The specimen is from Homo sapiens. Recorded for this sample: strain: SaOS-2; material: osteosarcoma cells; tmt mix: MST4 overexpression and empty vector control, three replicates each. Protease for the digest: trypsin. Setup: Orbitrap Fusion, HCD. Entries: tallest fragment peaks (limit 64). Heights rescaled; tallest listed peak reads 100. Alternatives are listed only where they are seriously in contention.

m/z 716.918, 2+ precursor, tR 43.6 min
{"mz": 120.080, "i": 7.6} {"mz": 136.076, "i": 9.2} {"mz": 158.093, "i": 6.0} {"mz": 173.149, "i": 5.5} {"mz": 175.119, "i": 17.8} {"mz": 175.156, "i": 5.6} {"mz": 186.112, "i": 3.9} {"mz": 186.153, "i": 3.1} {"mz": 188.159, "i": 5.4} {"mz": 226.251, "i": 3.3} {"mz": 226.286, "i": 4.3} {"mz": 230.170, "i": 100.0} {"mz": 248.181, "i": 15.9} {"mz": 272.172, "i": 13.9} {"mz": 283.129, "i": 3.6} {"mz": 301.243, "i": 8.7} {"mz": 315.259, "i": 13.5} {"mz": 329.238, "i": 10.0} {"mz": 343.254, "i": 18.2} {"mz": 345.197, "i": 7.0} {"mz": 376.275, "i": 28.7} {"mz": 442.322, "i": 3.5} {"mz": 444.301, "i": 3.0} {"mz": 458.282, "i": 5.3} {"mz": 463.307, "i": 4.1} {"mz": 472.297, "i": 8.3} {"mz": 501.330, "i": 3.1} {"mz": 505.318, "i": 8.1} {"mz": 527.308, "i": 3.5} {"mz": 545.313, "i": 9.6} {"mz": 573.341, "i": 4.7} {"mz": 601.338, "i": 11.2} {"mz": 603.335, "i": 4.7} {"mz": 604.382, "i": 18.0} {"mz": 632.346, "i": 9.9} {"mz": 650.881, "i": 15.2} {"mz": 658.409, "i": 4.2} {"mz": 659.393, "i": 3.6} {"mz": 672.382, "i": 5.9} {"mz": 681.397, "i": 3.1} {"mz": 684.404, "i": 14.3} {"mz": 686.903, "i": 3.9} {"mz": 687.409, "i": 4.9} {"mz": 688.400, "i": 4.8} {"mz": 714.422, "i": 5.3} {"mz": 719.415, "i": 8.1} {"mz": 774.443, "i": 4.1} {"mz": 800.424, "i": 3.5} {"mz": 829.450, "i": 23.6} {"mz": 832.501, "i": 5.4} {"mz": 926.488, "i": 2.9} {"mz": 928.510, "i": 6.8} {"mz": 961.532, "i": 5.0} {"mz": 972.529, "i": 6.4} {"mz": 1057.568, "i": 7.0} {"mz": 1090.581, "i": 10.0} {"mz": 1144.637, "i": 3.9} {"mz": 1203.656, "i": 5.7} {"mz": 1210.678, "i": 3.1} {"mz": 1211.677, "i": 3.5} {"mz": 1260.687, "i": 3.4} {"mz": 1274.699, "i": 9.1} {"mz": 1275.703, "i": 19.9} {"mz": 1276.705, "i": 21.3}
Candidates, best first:
* (tmt)-IEELDVEK(tmt): very high, 99%
Molecular formula: C58[13C]8H111N11[15N]2O21; Backbone bonds with an ion: 7 of 7; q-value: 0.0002; Protein match: Type II inositol 1,4,5-trisphosphate 5-phosphatase (INPP5B, P32019)
Fragment matches:
  230.170 intact tag
  315.259 a1
  343.254 b1
  376.275 y1
  444.301 a2
  472.297 b2
  505.318 y2
  573.341 a3
  601.338 b3
  604.382 y3
  714.422 b4
  719.415 y4
  829.450 b5
  832.501 y5
  928.510 b6
  961.532 y6
  1057.568 b7
  1090.581 y7